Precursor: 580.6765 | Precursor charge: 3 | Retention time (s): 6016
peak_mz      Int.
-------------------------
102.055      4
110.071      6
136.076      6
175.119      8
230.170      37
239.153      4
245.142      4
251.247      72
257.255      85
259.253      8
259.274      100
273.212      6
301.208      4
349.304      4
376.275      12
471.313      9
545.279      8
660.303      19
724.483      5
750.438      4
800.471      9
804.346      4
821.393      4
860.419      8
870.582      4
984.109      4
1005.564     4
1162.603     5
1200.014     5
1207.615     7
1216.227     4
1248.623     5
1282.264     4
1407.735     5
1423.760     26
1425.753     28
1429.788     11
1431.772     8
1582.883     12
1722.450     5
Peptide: [TMT6plex]-AEDDLSFK[TMT6plex]K[TMT6plex]
Conf.: fairly high, 90%
Modified residues: a TMT 6/10/11-plex tag on the N-terminus, a TMT 6/10/11-plex tag on K8 and a TMT 6/10/11-plex tag on K9
Elemental formula: C70[13C]12H133N14[15N]3O23
Precursor mass error: +0.2 ppm
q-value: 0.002
Protein match: Uncharacterized protein (MGAL_10B078685, A0A8B6CQW2)
Organism: Mytilus galloprovincialis
Precursor neutral mass: 1739.008 Da
Order not fixed by the main ion series: E2-D3, L5-S6, F7-K8
Fragment assignments: y1 +K[TMT6plex] (376.275), b1 +[TMT6plex]-A (301.208), b3 +ED (545.279), b4 +D (660.303), b6 +LS (860.419), a1 (273.212), Imm-E (102.055), whole tag (230.170)

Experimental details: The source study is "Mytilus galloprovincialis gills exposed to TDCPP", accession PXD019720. Biological source: Mytilus galloprovincialis. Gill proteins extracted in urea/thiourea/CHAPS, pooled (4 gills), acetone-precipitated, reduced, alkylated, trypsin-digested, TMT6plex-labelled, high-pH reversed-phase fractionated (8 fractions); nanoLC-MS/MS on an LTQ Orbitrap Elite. Digestion enzyme: trypsin. Instrument used: LTQ Orbitrap Elite.